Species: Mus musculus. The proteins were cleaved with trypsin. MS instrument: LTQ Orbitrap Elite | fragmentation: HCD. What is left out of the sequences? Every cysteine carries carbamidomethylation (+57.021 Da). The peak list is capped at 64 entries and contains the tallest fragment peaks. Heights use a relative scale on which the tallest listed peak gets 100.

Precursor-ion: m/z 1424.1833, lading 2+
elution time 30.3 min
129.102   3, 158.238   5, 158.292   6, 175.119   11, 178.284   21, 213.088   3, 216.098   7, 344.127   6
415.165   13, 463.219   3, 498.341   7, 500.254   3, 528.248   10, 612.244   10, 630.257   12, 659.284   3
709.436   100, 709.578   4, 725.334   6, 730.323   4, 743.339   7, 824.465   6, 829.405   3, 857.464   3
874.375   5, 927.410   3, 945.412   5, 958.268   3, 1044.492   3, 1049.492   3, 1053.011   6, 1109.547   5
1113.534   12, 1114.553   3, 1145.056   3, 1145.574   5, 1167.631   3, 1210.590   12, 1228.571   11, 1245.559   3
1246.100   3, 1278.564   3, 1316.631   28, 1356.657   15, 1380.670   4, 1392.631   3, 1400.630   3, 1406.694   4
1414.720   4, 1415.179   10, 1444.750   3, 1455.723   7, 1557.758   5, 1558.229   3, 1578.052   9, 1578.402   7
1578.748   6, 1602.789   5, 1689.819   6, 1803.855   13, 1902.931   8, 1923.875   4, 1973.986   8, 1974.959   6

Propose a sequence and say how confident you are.
SQPDMAIMAVNSFVKDCEDPNPLIR
Confidence: 0.99

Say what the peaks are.
y6: 709.436
y23++: 1316.631
y11: 1356.657
y15: 1803.855
PDMA internal: 415.165
y21++: 1210.590
b6: 630.257
y9: 1113.534
y1: 175.119
y10: 1228.571
PDMAI internal: 528.248
p-H2O++: 1415.179
b6-H2O: 612.244
y17: 1973.986
y16: 1902.931
y4: 498.341
y12: 1455.723
b7: 743.339
b2: 216.098
y14: 1689.819
PDM internal: 344.127
y18++: 1053.011
y7: 824.465
b7-H2O: 725.334
y19++: 1109.547
b8: 874.375
b9: 945.412
y13: 1602.789
y24++: 1380.670
y20++: 1145.056
b10: 1044.492
b13: 1392.631
PDMAIM internal: 659.284
b12: 1245.559
PD internal: 213.088
b9-H2O: 927.410

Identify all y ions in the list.
y1, y4, y6, y7, y9, y10, y11, y12, y13, y14, y15, y16, y17, y18, y19, y20, y21, y23 and y24.

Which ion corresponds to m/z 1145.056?
Ion: y20++. m/z: 1145.056. Corresponds to the last 20 residues (AIMAVNSFVKDCEDPNPLIR), charge 2+.

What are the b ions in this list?
b2, b6, b7, b8, b9, b10, b12 and b13.